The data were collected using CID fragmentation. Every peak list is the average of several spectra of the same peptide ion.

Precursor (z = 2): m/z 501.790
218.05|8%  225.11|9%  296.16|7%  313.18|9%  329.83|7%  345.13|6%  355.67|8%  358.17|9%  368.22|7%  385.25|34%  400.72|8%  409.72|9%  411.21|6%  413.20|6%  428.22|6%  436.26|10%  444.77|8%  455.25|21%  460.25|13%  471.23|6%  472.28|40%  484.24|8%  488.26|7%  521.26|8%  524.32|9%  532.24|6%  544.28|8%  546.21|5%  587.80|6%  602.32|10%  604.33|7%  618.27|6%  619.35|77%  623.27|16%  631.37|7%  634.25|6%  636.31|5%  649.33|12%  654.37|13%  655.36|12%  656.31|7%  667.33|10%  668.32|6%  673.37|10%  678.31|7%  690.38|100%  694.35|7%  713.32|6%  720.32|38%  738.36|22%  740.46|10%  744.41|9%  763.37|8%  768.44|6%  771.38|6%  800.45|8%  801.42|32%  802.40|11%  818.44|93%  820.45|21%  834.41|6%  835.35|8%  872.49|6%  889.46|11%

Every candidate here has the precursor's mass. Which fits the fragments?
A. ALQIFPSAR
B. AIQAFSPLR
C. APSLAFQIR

Best fit: B
The counts of b and y ions that match are 4 for A, 7 for B and 0 for C.

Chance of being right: 0.99
Annotation:
y6 690.38
y7 818.44
y5 619.35
y4 472.28
y3 385.25
y7-17 801.42
y4-17 455.25
int(IQAF) 460.25
y5-17 602.32
y6-17 673.37
b3 313.18
y7^2 409.72
y7-18 800.45
y7-18^2 400.72
y3-17 368.22
b3-17 296.16